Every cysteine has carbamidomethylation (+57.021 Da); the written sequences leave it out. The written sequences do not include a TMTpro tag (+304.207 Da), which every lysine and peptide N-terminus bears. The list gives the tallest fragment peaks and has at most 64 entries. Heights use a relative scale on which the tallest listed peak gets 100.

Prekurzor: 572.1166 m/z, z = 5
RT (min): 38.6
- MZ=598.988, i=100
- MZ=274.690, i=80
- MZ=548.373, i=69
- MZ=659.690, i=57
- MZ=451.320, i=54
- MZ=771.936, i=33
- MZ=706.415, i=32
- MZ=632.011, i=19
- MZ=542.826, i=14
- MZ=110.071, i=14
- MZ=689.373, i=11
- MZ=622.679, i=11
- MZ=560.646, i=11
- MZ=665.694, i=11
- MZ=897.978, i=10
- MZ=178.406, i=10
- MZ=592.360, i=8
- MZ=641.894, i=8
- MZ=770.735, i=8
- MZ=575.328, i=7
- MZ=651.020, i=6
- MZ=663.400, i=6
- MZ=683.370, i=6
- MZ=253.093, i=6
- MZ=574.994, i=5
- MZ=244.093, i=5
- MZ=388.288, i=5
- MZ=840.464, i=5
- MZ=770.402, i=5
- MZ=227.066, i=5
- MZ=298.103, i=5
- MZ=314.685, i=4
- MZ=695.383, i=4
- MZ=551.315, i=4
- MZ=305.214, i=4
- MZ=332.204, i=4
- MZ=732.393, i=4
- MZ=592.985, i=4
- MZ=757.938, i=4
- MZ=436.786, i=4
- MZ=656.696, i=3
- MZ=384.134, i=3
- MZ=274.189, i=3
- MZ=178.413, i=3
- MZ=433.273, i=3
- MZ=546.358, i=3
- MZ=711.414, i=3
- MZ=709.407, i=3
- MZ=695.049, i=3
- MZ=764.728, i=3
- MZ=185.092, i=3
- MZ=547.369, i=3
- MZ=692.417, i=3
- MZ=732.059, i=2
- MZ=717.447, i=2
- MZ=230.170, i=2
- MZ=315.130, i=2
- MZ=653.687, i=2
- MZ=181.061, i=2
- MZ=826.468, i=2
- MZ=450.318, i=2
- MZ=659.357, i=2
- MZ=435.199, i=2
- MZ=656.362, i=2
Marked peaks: 451.32 (y1 +K) | 548.37 (y2 +P) | 274.69 (y2++) | 663.40 (y3 +D) | 332.20 (y3++) | 433.27 (b1 +Q) | 546.36 (b2 +L) | 436.79 (b5++ +VAR) | 542.83 (b7++ +PD) | 592.36 (b8++ +V) | 641.89 (b9++ +V) | 706.42 (b10++ +E) | 771.94 (b11++ +M) | 840.46 (b12++ +H) | 560.65 (b12+++) | 897.98 (b13++ +D) | 598.99 (b13+++) | 632.01 (b14+++ +V) | 665.69 (b15+++ +T) | 689.37 (b16+++ +A) | 732.06 (b17+++ +Q) | 770.40 (b18+++ +D) | 244.09 (int(QD)) | 253.09 (int(HD)) | 315.13 (int(AQD)) | 384.13 (int(MHD)) | 110.07 (Imm-H) | 305.21 (whole tag) | 732.39 (b17+++ isotope) | 770.74 (b18+++ isotope)
Proposed sequence: QLVARPDVVEMHDVTAQDPK
Confidence: 99%
Backbone bonds with an ion: 16 of 19; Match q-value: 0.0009; Protein: Splicing factor 3B subunit 2 (SF3B2, Q13435); Residues: 467-486; Neutral mass: 2855.547 Da

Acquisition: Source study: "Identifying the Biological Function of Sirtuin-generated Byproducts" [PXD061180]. In terms of species, the sample is from Homo sapiens. Sample conditions: strain: HCT116; material: cell lysate; extract: soluble fraction after 48-58 °C heat gradient; multiplexed treatments: water control, O-acetyl-ADP-ribose, ADP-ribose, nicotinamide, NAD, AMP (1 mM each). Protease: trypsin. Data were collected with HCD fragmentation on Orbitrap Fusion Lumos.